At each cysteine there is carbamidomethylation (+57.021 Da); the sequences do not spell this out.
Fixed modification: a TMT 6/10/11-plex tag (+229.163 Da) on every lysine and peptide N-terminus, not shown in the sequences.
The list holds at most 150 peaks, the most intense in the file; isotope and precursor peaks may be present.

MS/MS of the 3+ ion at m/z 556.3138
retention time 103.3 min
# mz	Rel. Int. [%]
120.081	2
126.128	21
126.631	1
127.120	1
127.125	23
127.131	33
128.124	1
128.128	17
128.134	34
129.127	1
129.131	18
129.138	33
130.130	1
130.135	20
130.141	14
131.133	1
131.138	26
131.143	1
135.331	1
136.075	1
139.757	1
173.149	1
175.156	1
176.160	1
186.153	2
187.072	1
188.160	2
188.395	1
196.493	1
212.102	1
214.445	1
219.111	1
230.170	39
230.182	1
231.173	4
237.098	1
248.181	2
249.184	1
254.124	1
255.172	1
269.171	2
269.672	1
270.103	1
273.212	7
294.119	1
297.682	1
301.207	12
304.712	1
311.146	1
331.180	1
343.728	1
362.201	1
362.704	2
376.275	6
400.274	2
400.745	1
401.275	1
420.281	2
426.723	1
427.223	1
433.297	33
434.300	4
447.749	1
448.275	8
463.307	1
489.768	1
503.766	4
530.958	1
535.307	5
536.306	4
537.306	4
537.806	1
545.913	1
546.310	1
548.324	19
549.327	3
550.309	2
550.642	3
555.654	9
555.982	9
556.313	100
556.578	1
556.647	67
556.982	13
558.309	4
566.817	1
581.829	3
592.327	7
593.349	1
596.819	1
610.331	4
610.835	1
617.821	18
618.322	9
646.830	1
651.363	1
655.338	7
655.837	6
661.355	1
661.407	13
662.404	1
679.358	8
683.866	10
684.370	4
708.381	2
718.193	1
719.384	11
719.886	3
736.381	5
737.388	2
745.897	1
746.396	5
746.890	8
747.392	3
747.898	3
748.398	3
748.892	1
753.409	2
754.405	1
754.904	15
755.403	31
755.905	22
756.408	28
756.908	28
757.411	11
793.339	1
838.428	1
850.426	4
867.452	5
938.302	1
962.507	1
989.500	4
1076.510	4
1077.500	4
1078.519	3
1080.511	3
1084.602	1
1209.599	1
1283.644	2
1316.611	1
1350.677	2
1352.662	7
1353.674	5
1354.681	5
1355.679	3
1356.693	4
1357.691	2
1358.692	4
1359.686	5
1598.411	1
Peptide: AFSGSGNRLDGK
Match confidence: 99%
Other contenders: none found
Modifications: only the fixed ones; Monoisotopic mass: 1665.9204 Da; Intensity explained: 66%; Source protein: Ubiquitin recognition factor in ER-associated degradation protein 1 (UFD1, Q92890); Species: Homo sapiens; Order not fixed by the main ion series: none
Ion assignments:
imm. F 120.081
tag reporter 126.128
tag reporter 127.120
tag reporter 127.125
tag reporter 127.131
tag reporter 128.124
tag reporter 128.128
tag reporter 128.134
tag reporter 129.127
tag reporter 129.131
tag reporter 129.138
tag reporter 130.130
tag reporter 130.135
tag reporter 130.141
tag reporter 131.133
tag reporter 131.138
tag reporter 131.143
intact tag 230.170
intact tag M+1 231.173
a1 273.212
b1 301.207
y1 376.275
y5-NH3^2 400.745
a2 420.281
y2 433.297
y2 M+1 434.300
b2 448.275
b8^2 503.766
b3 535.307
y3 548.324
y3 M+1 549.327
p-H2O^3 550.309
p-NH3^3 550.642
p^3 556.313
p^3 M+1 556.647
p^3 M+2 556.982
y9^2 566.817
b4 592.327
y10^2 610.331
y10^2 M+1 610.835
b10^2 617.821
b10^2 M+1 618.322
a5 651.363
b5-H2O 661.355
y4 661.407
b5 679.358
y11^2 683.866
y11^2 M+1 684.370
a6 708.381
b6 736.381
b6 M+1 737.388
b7 850.426
b8-NH3 989.500

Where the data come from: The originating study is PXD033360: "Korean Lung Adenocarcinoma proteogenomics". The sample is from Homo sapiens. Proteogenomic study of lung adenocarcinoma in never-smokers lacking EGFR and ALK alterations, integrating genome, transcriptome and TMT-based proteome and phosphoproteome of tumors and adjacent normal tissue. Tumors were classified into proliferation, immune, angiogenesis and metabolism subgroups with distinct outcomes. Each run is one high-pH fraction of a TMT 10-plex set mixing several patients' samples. Sample conditions: material: lung tissue; clinical group: never-smoker lung adenocarcinoma without EGFR or ALK alteration; extract: tryptic peptides, high-pH reversed-phase fraction, global proteome; fraction: 9. Digested with trypsin. The instrument was Q Exactive, and the fragmentation method was HCD.